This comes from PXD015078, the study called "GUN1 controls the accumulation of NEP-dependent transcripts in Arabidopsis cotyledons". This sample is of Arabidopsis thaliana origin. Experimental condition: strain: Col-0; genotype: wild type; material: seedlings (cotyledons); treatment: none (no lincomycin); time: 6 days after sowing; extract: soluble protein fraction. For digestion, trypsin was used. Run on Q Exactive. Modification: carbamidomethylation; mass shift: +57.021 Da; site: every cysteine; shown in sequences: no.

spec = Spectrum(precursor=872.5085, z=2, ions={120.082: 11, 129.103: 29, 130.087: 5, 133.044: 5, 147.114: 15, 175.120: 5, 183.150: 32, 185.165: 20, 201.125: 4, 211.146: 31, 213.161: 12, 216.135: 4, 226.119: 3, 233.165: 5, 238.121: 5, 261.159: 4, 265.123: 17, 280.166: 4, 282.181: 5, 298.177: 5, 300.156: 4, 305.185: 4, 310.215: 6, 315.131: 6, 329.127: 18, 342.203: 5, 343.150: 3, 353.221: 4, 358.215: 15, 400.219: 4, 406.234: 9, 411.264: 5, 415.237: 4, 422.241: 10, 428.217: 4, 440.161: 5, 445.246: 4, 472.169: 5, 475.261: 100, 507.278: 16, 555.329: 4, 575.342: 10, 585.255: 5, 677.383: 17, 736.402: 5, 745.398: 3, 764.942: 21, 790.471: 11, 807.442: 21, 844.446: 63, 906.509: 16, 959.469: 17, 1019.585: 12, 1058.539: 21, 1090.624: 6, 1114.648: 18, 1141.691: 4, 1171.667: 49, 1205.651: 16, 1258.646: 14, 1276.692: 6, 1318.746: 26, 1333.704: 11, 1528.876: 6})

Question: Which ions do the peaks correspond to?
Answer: 147.11 -> y1 +K; 305.19 -> y3 +GT; 406.23 -> y4 +T; 507.28 -> y5 +T; 677.38 -> y7 +GI; 790.47 -> y8 +L; 1114.65 -> y11 +PNL; 1171.67 -> y12 +G; 1318.75 -> y13 +F; 1528.88 -> y15 +PL; 764.94 -> y15(2+); 216.14 -> b2 +KS; 129.10 -> y1-18; 130.09 -> y1-17; 555.33 -> b5-18; 280.17 -> SPL-18 internal; 298.18 -> SPL internal; 358.22 -> PLF internal; 415.24 -> PLFG internal; 445.25 -> SPLF internal; 120.08 -> F immonium

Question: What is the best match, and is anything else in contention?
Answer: KSPLFGPNLLGITTGTK
Match confidence: 99%
Also possible: none

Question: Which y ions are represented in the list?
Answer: y1, y3, y4, y5, y7, y8, y11, y12, y13 and y15.

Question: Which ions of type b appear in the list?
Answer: b2.